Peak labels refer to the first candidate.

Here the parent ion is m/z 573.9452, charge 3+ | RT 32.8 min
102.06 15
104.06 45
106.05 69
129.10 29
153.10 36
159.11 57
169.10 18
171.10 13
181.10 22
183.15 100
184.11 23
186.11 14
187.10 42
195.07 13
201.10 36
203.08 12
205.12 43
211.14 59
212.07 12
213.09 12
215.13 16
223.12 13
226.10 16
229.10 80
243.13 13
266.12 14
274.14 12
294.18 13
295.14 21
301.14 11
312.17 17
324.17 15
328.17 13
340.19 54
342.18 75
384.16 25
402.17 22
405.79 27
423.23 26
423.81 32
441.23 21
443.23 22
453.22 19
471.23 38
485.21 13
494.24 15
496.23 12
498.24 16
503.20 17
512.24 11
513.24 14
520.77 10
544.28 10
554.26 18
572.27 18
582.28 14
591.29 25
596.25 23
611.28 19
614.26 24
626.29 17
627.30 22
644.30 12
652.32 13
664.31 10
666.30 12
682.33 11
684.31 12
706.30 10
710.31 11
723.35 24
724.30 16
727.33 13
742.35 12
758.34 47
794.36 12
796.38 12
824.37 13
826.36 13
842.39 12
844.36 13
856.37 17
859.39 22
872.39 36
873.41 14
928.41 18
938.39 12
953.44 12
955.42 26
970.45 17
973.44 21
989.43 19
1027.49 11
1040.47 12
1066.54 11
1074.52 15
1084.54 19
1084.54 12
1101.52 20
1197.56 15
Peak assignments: 106.05 = y1 +S, 205.12 = y2 +V, 229.10 = b2 +MP, 342.18 = b3 +I, 471.23 = b4 +E, 572.27 = b5 +T, 758.34 = b7 +GE, 872.39 = b8 +N, 973.44 = b9 +T, 1101.52 = b10 +K, 274.14 = y3-H2O, 1074.52 = y10-NH3, 453.22 = b4-H2O, 554.26 = b5-H2O, 611.28 = b6-H2O, 955.42 = b9-H2O, 1197.56 = b11-H2O, 201.10 = a2, 443.23 = a4, 627.30 = internal PIETGE, 102.06 = Imm-E, 104.06 = Imm-M
Potential peptides:
1) MPIETGENTKNNVSVS, probability 0.99
Elemental formula: C70H118N20O28S; Calculated mass: 1718.8145 Da; Explained intensity: 32%; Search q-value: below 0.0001; Protein's organism: Corynebacterium glutamicum; Precursor neutral mass: 1718.814 Da; Stretches of unproven order: M1-P2, G6-E7, N11-S14

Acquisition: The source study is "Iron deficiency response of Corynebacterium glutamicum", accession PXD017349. Organism(s): Corynebacterium glutamicum ATCC 13032. The study examines how the soil bacterium Corynebacterium glutamicum adjusts its proteome to iron limitation during growth in glucose minimal medium. Wild-type cells were grown with regular (36 µM) or low (1 µM) iron in biological triplicates, with technical replicates, and harvested in late exponential phase. They were analysed by shotgun nanoLC-MS/MS and SWATH-MS quantification. Recorded for this sample: strain: ATCC 13032; genotype: wild type; material: cells; medium: glucose minimal medium; time: late exponential phase; treatment: regular iron; dose: 36 µM iron. Digestion was done with trypsin. The mass spectrometer used for acquisition was TripleTOF 6600.